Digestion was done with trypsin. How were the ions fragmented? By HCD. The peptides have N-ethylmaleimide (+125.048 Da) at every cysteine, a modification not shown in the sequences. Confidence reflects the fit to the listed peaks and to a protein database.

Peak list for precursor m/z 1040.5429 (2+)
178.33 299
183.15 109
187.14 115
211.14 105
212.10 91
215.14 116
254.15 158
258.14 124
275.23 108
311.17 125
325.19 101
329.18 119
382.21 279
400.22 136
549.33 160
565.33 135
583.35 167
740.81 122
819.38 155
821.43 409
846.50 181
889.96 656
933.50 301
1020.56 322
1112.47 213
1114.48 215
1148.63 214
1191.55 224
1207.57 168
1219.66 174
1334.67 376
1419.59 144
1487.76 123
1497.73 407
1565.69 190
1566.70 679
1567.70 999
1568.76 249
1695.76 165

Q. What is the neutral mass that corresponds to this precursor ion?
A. (m/z − 1.00728) × 2 = 2079.071 Da.

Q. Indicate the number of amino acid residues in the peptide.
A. The peptide has 20 residues.

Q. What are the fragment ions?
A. [(549.33, "y5"), (846.50, "y8"), (1020.56, "y10"), (1148.63, "y11"), (1219.66, "y12"), (1334.67, "y13"), (1497.73, "y14"), (1568.76, "y15"), (889.96, "y17^2"), (215.14, "b2"), (583.35, "b6"), (565.33, "b6-H2O"), (187.14, "a2")]

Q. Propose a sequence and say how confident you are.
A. TLSPLAYDAQSSPSLSTITK 99%

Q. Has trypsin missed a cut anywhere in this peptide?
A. No missed cleavages.

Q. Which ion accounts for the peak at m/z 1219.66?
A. The peak at m/z 1219.66 belongs to y12, i.e. the last 12 residues (AQSSPSLSTITK), charge 1+.